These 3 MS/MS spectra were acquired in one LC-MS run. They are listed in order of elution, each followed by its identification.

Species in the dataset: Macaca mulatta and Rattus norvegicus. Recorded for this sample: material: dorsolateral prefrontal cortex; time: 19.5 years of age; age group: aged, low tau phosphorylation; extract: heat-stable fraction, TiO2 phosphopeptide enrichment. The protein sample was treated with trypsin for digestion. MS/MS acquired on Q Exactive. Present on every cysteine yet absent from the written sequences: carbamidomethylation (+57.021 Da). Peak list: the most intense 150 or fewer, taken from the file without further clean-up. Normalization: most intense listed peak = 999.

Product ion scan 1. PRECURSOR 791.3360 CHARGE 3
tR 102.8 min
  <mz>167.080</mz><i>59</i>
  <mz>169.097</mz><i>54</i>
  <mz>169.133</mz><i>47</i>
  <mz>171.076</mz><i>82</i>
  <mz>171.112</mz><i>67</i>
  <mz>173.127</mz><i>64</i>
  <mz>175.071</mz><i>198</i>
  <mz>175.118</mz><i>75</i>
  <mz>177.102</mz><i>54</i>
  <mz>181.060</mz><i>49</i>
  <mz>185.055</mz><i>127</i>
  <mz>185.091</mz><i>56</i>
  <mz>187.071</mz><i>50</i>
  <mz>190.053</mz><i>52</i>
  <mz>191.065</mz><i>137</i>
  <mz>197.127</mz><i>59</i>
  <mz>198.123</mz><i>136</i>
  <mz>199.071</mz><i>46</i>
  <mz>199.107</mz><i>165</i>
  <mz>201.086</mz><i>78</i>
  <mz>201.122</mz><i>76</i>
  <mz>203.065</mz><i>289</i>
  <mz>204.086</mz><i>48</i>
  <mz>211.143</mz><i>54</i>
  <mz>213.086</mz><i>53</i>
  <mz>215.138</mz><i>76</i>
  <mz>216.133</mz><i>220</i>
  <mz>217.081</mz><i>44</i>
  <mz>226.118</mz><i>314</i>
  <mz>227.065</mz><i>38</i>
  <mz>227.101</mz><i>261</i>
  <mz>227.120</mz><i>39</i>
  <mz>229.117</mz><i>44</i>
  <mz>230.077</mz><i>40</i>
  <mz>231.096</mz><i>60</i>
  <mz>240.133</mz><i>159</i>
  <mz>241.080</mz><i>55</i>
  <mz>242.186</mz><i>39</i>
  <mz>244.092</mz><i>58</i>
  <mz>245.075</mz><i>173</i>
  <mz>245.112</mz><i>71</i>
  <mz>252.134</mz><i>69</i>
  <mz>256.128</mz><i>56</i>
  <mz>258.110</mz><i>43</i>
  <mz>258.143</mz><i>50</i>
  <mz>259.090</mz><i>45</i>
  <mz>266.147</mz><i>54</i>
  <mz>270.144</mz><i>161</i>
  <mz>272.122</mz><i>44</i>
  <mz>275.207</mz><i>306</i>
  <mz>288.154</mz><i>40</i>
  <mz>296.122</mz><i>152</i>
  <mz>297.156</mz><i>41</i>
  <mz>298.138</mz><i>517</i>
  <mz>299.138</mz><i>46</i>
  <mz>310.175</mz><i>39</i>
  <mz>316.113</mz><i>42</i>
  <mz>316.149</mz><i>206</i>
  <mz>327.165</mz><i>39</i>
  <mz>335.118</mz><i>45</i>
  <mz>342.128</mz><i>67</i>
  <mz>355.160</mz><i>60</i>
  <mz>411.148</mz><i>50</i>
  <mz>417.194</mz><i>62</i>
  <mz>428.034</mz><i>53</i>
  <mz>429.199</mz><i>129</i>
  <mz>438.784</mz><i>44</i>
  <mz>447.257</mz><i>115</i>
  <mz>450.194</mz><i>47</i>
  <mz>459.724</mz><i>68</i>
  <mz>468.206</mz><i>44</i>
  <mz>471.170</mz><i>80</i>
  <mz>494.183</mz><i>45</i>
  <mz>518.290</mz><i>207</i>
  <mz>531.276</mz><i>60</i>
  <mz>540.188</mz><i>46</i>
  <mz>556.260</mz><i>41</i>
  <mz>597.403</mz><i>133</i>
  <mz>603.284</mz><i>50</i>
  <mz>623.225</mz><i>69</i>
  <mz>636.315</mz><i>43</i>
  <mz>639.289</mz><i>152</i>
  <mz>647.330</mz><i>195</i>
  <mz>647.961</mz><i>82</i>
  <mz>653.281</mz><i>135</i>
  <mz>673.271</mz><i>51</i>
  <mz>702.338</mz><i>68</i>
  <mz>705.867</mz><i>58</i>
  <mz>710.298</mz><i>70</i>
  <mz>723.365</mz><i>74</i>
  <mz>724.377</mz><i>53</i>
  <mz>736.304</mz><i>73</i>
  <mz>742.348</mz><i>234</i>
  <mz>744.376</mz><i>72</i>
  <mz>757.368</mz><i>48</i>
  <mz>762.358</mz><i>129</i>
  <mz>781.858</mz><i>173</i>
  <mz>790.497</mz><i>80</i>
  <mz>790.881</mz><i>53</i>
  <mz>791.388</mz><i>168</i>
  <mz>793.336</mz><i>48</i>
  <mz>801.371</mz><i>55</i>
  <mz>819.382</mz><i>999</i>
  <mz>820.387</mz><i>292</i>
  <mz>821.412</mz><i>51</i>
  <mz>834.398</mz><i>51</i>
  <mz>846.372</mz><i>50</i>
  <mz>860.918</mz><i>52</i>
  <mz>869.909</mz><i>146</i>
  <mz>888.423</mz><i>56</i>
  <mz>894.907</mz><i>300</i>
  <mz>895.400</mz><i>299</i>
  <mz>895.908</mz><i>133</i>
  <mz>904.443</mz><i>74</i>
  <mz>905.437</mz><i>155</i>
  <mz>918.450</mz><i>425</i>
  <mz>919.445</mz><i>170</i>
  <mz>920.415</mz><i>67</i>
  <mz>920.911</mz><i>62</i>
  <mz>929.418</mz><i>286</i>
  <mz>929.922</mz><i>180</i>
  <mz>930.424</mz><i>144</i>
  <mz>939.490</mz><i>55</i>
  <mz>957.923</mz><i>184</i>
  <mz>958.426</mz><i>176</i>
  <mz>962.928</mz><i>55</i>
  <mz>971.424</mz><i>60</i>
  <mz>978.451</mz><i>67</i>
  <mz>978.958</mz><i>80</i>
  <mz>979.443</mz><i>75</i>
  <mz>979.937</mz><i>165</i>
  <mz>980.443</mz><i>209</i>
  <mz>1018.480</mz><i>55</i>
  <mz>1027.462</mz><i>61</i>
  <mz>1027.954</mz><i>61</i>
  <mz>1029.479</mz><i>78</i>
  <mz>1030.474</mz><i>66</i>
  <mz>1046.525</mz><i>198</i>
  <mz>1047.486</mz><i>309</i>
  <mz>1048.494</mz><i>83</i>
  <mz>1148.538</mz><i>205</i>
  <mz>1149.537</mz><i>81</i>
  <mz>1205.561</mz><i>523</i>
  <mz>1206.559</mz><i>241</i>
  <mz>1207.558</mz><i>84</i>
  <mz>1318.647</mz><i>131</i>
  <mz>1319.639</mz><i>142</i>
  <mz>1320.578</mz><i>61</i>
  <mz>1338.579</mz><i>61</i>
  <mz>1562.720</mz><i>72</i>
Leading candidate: DSLTS(ph)PEDELGTEVGDEAGDKK
How sure: 0.99
Explained intensity: 56%
Bond coverage: 17 of 21
Stretches of unproven order: D1-S2, D8-E9, G19-D20
Explained peaks: 275.207 is y2; 447.257 is y4; 518.290 is y5; 647.330 is y6; 762.358 is y7; 819.382 is y8; 918.450 is y9; 459.724 is y9²⁺; 1047.486 is y10; 1148.538 is y11; 1205.561 is y12; 603.284 is y12²⁺; 1318.647 is y13; 1562.720 is y15; 781.858 is y15²⁺; 846.372 is y16²⁺; 894.907 is y17²⁺; 203.065 is b2; 316.149 is b3; 417.194 is b4; 801.371 is y8-H2O; 1029.479 is y10-H2O; 929.418 is y18-H3PO4²⁺; 979.937 is y19-H3PO4²⁺; 185.055 is b2-H2O; 298.138 is b3-H2O; 175.071 is a2; 288.154 is a3; 171.112 is LG internal; 173.127 is SL-CO internal; 197.127 is LT-H2O internal; 199.107 is PE-CO internal; 201.086 is EA internal; 201.122 is SL internal; 213.086 is TE-H2O internal; 215.138 is LT internal; 217.081 is ED-CO internal; 227.065 is ED-H2O internal; 227.101 is PE internal; 229.117 is EV internal; 231.096 is TE internal; 244.092 is AGD internal; 245.075 is ED internal; 258.110 is EAG internal; 272.122 is VGD internal; 316.113 is DEA internal; 342.128 is PED internal; 471.170 is PEDE internal; 299.138 is b3-H2O M+1; 820.387 is y8 M+1; 919.445 is y9 M+1; 929.922 is y18-H3PO4²⁺ M+1; 930.424 is y18-H3PO4²⁺ M+2; 980.443 is y19-H3PO4²⁺ M+1; 1030.474 is y10-H2O M+1; 1048.494 is y10 M+1; 1149.537 is y11 M+1; 1206.559 is y12 M+1; 1207.558 is y12 M+2; 1319.639 is y13 M+1

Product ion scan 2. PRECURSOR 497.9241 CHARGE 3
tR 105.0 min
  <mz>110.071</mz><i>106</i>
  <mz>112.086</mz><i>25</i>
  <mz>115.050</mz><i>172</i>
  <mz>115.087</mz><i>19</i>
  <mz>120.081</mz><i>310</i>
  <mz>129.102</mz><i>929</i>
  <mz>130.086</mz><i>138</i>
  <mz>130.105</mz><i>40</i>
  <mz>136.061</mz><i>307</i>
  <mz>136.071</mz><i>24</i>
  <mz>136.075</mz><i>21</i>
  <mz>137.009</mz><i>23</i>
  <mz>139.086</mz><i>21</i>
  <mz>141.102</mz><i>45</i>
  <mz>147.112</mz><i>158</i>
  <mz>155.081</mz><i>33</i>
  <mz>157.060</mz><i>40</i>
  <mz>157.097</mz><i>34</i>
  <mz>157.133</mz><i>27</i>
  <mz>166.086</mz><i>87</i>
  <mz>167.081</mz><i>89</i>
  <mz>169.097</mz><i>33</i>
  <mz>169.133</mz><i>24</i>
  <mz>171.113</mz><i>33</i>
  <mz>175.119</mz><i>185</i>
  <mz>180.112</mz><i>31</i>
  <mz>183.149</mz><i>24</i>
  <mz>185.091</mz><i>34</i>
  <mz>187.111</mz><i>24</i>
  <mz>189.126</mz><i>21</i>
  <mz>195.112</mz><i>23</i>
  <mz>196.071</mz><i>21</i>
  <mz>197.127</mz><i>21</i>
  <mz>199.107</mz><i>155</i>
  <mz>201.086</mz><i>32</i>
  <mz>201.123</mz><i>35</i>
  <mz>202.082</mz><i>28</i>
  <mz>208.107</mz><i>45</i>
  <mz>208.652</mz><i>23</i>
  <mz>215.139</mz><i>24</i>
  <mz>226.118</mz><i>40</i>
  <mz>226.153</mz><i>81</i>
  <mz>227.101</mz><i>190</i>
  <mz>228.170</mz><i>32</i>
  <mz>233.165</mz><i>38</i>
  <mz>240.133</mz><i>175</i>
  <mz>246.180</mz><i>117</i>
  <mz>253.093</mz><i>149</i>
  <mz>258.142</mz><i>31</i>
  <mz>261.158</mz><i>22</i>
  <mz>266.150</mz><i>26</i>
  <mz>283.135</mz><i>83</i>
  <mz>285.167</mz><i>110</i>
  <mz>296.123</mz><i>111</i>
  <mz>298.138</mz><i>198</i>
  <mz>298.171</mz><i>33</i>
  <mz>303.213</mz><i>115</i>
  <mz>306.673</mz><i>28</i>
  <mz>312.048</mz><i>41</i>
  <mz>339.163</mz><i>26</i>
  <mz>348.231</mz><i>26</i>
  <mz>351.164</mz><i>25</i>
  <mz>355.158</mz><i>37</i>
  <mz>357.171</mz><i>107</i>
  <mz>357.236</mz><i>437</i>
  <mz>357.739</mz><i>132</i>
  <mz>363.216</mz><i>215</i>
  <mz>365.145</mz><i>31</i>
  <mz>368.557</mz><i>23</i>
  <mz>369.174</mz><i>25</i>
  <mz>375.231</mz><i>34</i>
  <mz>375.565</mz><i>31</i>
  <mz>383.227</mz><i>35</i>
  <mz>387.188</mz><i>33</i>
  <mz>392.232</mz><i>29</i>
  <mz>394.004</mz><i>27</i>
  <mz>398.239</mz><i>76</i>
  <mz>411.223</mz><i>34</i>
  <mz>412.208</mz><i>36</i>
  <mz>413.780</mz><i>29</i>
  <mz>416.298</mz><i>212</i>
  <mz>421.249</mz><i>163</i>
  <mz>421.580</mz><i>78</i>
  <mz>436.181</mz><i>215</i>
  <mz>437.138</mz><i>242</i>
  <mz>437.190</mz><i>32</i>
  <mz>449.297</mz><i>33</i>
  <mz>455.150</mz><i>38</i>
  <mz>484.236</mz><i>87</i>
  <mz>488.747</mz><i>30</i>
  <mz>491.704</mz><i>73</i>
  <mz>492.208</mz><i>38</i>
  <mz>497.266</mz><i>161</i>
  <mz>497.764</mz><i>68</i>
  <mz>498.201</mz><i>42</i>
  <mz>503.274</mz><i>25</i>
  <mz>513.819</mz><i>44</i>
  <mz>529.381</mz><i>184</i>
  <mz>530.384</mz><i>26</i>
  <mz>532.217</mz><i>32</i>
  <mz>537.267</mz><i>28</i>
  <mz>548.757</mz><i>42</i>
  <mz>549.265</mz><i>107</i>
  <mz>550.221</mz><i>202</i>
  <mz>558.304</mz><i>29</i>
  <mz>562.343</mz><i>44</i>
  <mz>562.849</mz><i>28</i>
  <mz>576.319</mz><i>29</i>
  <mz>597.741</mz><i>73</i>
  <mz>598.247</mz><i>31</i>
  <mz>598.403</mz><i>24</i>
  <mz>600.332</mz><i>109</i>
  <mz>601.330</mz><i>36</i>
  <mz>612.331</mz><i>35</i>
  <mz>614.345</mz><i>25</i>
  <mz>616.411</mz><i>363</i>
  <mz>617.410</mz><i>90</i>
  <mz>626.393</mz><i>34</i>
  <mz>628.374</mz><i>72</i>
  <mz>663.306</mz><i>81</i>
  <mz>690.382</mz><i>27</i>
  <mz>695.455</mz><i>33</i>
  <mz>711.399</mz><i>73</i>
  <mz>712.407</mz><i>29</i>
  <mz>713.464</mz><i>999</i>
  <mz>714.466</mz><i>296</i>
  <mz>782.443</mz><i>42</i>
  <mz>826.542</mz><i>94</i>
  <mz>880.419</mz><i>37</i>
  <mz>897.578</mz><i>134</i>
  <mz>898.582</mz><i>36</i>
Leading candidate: GGSS(ph)PEALPSLLKR
How sure: 0.95
Other contenders: GGS(ph)SPEALPSLLKR [0.05]
Too few site-determining ions to place the modification firmly.
Explained intensity: 35%
Bond coverage: 12 of 13
Stretches of unproven order: none
Explained peaks for the leading candidate: 175.119 is y1; 303.213 is y2; 416.298 is y3; 208.652 is y3²⁺; 529.381 is y4; 616.411 is y5; 713.464 is y6; 357.236 is y6²⁺; 826.542 is y7; 413.780 is y7²⁺; 897.578 is y8; 449.297 is y8²⁺; 513.819 is y9²⁺; 562.343 is y10²⁺; 115.050 is b2; 202.082 is b3; 598.403 is y5-H2O; 695.455 is y6-H2O; 348.231 is y6-H2O²⁺; 298.138 is PEA internal; 411.223 is PEAL internal; 112.086 is R-NH3 immonium; 357.739 is y6²⁺ M+1; 530.384 is y4 M+1; 562.849 is y10²⁺ M+1; 617.410 is y5 M+1; 714.466 is y6 M+1; 898.582 is y8 M+1

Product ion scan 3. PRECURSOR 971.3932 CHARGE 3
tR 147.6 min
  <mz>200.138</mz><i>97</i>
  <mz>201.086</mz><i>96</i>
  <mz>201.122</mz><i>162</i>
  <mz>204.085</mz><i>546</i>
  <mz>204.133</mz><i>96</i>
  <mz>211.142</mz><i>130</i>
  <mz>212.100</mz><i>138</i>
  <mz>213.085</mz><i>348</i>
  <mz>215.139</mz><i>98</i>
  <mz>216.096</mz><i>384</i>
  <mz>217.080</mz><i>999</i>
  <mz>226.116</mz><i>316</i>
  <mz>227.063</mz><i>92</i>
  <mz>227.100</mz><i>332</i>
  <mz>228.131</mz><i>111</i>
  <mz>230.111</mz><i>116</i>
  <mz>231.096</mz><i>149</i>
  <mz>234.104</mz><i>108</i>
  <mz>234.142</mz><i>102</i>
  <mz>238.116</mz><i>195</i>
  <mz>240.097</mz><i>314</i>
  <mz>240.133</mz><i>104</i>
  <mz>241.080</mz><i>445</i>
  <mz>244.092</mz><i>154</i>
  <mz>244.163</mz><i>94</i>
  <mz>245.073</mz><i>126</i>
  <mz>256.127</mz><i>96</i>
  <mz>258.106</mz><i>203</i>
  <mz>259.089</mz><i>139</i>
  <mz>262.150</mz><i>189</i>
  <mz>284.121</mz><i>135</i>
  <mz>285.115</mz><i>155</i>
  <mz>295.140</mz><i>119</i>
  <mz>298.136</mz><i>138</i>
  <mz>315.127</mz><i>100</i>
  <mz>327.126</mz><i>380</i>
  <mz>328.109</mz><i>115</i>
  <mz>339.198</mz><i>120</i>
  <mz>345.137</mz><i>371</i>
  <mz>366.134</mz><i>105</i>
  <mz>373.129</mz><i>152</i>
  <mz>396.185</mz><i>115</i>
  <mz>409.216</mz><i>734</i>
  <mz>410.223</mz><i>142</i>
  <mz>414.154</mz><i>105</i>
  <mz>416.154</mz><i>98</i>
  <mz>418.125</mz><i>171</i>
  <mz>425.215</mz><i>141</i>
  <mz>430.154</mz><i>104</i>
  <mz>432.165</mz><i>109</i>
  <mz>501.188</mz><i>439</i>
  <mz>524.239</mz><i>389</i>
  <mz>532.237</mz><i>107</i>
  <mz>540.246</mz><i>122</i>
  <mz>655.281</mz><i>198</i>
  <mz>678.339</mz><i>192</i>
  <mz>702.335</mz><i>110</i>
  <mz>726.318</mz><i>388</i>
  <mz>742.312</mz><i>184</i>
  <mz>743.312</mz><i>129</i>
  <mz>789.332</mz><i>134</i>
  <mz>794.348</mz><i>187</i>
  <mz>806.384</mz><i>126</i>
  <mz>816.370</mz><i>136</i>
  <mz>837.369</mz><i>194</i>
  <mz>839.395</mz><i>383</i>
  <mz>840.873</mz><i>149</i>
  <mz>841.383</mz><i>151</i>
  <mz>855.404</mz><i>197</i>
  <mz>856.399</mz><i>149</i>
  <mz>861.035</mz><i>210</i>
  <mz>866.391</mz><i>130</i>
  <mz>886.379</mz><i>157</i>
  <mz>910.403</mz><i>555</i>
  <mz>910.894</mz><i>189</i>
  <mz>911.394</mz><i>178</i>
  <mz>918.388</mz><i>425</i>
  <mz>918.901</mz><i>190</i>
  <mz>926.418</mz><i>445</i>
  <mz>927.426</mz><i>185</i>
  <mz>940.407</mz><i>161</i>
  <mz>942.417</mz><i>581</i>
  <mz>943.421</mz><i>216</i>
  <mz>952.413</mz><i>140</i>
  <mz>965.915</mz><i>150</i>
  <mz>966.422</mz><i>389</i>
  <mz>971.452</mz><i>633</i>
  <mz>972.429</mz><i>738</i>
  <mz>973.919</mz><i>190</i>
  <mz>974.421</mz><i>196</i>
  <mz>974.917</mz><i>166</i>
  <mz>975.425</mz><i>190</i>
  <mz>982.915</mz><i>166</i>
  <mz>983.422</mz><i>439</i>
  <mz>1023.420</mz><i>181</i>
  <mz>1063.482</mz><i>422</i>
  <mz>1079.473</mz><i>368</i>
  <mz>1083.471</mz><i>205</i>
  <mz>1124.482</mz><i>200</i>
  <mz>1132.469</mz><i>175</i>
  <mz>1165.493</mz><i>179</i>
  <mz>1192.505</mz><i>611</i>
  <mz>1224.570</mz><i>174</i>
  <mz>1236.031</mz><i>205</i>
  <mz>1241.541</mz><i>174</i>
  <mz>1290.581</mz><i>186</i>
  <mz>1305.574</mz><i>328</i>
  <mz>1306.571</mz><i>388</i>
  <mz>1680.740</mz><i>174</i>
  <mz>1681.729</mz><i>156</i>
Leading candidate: SEQSSMSIEFGQES(ph)PEHSLAM(ox)DFSR
How sure: 0.99
Explained intensity: 29%
Bond coverage: 11 of 24
Stretches of unproven order: S1-E2, S5-S14, P15-E16, A20-M21, S24-R25
Explained peaks: 262.150 is y2; 409.216 is y3; 524.239 is y4; 742.312 is y6; 855.404 is y7; 942.417 is y8; 1079.473 is y9; 540.246 is y9²⁺; 1305.574 is y11; 217.080 is b2; 345.137 is b3; 432.165 is b4; 837.369 is y7-H2O; 918.388 is y16-H3PO4²⁺; 982.915 is y17-H3PO4²⁺; 327.126 is b3-H2O; 328.109 is b3-NH3; 414.154 is b4-H2O; 501.188 is b5-H2O; 315.127 is GQE internal; 410.223 is y3 M+1; 743.312 is y6 M+1; 943.421 is y8 M+1; 1306.571 is y11 M+1